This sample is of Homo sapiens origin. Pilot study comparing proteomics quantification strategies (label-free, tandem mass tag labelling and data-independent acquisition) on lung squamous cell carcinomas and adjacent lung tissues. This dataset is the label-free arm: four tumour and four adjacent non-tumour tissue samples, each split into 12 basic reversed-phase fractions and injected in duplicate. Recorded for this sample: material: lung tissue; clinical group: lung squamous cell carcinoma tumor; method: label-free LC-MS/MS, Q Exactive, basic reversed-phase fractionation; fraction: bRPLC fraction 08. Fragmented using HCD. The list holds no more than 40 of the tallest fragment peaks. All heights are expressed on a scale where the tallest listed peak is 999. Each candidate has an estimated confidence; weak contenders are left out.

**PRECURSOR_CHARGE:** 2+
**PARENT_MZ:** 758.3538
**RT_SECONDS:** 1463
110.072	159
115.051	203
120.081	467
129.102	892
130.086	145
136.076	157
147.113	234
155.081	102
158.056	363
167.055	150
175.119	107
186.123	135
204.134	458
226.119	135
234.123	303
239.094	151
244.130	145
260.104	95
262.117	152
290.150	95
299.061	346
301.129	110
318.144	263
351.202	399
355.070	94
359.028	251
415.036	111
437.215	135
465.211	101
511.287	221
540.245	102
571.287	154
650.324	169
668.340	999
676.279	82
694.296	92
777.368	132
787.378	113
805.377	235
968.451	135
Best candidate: (+43.01)-NFDKYHPGYFGK [high]
Calculated monoisotopic mass: 1514.6943 Da | Precursor mass error: -0.8 ppm | Matched intensity: 59% | Protein: Large ribosomal subunit protein uL15 (RPL27A, P46776) | Organism: Homo sapiens | Residues the ladder does not order: F2-H6, G8-Y9
What each peak is:
y1 147.11
y2 204.13
y3 351.20
y5 571.29
y6 668.34
b1 158.06
y1-H2O 129.10
y1-NH3 130.09
y2-H2O 186.12
int(PG) 155.08
int(DK) 244.13
int(YH) 301.13
int(PGY) 318.14
int(PGYF) 465.21
Imm-H 110.07
Imm-F 120.08
Imm-Y 136.08